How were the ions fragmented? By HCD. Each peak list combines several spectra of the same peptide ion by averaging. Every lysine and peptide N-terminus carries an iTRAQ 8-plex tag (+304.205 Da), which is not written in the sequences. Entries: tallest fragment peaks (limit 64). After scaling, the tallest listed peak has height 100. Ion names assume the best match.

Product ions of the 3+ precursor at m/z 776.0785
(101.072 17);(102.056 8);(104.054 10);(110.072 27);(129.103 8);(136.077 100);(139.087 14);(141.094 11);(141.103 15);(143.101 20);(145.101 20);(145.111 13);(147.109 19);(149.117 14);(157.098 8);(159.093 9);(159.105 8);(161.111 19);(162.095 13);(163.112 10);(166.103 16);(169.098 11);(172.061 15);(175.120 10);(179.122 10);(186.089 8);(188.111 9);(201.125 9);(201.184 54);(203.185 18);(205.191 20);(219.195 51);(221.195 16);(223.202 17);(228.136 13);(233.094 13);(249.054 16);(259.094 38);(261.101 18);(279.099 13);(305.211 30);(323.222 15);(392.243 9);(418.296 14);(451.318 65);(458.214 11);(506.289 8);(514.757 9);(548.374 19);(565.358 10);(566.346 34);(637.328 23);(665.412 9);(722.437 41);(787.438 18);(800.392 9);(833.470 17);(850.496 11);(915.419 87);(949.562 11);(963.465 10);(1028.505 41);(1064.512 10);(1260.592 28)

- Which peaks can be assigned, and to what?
  Q immonium 101.072
M immonium 104.054
Y immonium 136.077
intact tag 305.211
b1 392.243
y1 451.318
b3 506.289
y2 566.346
b4 637.328
y3 665.412
y4 722.437
b5 800.392
y5-NH3 833.470
y5 850.496
b6 915.419
y6 949.562
b7 1028.505
b9-H2O 1260.592

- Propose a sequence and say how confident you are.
  SGGMYDIYSVVQGVDK (99%)

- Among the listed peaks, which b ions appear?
  b1, b3, b4, b5, b6 and b7.